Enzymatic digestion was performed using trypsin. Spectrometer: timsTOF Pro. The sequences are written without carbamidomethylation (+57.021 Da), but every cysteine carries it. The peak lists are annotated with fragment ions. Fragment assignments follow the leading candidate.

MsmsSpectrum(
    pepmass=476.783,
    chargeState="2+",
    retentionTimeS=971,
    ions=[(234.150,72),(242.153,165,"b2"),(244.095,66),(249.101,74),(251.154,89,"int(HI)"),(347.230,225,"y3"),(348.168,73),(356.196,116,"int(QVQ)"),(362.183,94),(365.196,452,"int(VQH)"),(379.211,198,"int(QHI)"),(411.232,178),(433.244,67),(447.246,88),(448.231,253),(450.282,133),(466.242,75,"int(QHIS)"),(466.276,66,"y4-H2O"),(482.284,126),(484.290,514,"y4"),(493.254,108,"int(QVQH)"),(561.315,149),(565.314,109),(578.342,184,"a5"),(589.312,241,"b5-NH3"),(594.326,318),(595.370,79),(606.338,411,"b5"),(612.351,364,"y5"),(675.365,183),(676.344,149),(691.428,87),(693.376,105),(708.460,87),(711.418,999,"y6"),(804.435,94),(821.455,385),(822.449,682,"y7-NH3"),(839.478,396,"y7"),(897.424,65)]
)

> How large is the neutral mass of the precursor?
That works out to 951.551 Da: (m/z − 1.00728) × 2.

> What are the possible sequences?
LQVQHISK
Confidence: high
Not ruled out: none

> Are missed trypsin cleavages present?
No.

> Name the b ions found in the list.
b2 and b5.